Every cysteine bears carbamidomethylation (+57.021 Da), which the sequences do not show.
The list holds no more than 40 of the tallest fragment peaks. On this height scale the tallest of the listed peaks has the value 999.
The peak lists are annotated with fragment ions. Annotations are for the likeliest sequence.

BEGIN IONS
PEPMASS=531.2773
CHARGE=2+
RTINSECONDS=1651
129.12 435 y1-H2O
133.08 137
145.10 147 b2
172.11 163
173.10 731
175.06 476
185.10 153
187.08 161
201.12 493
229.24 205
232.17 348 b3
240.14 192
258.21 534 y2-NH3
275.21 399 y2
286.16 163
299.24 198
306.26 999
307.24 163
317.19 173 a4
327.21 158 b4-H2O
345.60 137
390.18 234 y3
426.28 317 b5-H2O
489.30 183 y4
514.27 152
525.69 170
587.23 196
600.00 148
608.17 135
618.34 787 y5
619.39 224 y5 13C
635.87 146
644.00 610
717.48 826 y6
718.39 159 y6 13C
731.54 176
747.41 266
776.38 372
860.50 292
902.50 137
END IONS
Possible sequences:
1. SGSIVEVDQK, probability 99%
PTMs: none; Molecular formula: C44H76N12O18; Precursor error: -0.0 ppm; Matched intensity: 41%; Protein: Formyl-CoA:oxalate CoA-transferase (frc, I7G1A9); Taxon: Mycolicibacterium smegmatis; Measured neutral mass: 1060.540 Da; Residues the ladder does not order: S1-G2, Q9-K10

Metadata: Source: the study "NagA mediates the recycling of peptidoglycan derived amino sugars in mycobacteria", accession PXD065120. In terms of species, the sample is from Mycolicibacterium smegmatis. Enzyme used for proteolysis: trypsin. Spectra were acquired on Orbitrap Fusion. Fragment m/z values are accurate only to about 0.5.